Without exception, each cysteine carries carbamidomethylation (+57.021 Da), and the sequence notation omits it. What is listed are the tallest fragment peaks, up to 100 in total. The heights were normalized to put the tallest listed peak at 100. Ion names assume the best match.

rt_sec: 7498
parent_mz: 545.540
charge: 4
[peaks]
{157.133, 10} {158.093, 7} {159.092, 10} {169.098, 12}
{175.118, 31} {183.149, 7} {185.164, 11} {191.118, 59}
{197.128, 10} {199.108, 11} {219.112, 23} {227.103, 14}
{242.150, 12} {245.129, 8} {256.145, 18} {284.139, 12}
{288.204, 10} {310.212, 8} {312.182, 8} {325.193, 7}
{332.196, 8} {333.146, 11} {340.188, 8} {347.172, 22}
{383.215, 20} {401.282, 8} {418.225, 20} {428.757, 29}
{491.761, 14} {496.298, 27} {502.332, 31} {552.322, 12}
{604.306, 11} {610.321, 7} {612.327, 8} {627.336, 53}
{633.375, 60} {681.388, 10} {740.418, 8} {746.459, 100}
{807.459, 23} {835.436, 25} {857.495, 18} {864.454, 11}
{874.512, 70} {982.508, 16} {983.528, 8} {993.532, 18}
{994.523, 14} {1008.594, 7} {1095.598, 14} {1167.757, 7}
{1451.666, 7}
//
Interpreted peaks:
ion	m/z
y1-NH3	158.093
b2	169.098
y1	175.118
y2	312.182
b6^2	325.193
y3	383.215
b8^2	418.225
b9^2	491.761
y4	496.298
b5	552.322
y5-NH3	610.321
b11^2	612.327
y5	627.336
y6	740.418
b8	835.436
b9	982.508
b18-NH3^2	994.523
b10	1095.598
Top candidate: PAIRNPADFLQDTIMLAHR
Certainty: 0.99
Calculated mass: 2178.1368 Da | Cleavages seen: 13 of 18 | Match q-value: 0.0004 | Species: Cupriavidus metallidurans | Stretches of unproven order: P1-A2, I3-N5, A7-D8, D12-T13

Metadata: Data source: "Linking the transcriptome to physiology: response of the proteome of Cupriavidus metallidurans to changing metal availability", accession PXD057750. Sample: Cupriavidus metallidurans CH34. Conditions of this sample: medium: Tris-buffered mineral salt medium with sodium gluconate. Proteolysis: trypsin. The mass spectrometer used was Orbitrap Exploris 480, with HCD as the fragmentation method.